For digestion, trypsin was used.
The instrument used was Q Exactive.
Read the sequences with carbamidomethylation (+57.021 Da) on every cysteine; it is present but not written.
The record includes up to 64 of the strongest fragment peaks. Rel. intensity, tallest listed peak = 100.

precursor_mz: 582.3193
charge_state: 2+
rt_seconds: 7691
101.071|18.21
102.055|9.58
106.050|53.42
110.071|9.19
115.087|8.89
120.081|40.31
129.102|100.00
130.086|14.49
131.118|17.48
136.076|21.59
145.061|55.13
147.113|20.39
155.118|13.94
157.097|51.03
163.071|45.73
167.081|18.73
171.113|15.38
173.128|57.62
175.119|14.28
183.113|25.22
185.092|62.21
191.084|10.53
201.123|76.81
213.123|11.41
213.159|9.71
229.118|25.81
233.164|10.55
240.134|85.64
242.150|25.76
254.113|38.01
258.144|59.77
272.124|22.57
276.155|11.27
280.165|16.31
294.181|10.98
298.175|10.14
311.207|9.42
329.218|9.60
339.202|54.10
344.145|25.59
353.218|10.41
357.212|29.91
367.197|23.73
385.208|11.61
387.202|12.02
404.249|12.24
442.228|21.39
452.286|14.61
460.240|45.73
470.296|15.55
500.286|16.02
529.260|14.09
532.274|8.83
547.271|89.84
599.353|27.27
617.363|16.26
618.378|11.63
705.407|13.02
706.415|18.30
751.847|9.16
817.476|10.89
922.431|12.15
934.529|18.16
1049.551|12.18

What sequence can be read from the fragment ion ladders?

Precursor: m/z 582.3193; charge: 2+; neutral mass: 1162.624 Da.

Series: y; read from: C-terminus; start: water plus a proton (19.018):
y1 106.050: +87.032 = S
y2 163.071: +57.021 = G
y3 276.155: +113.084 = L/I
y5 460.240: +184.085 = a gap that may be P + S (this step gives no order)
y6 547.271: +87.031 = S
Intact peptide (MH+) less the final y ion: 616.36 = a stretch of undetermined residues

b ladder as read from the N-terminus, with a proton (1.007) as the base:
b ion 157.097: +156.090 = a gap that may be R, or G + V (this step gives no order)
b ion 258.144: +101.047 = T
b ion 357.212: +99.068 = V
b ion 470.296: +113.084 = L/I
b ion 617.363: +147.067 = F

What the steps support is {156.090}TVLFS{184.085}LGS; they leave the rest open. L = Leu or Ile.

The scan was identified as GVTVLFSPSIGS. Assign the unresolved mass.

The gap of 156.090 is GV, calculated 156.090.
The gap of 184.085 is PS, calculated 184.085.
Whole peptide: calculated 1162.623 Da, measured 1162.624.

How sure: confident, 99%
Identified fragments: y1 106.05, imm(F) 120.08, a2 129.10, y2-H2O 145.06, b2 157.10, y2 163.07, internal SP-H2O 167.08, internal IG 171.11, internal VT-CO 173.13, internal VT-H2O 183.11, internal SP 185.09, internal VT 201.12, internal VL 213.16, b3-H2O 240.13, internal SPS-H2O 254.11, b3 258.14, internal SPS 272.12, y3 276.16, internal PSI-H2O 280.17, internal PSI 298.18, a4 329.22, b4-H2O 339.20, b4 357.21, internal SPSI 385.21, y5-H2O 442.23, b5-H2O 452.29, y5 460.24, b5 470.30, y6-H2O 529.26, y6 547.27, b6-H2O 599.35, b6 617.36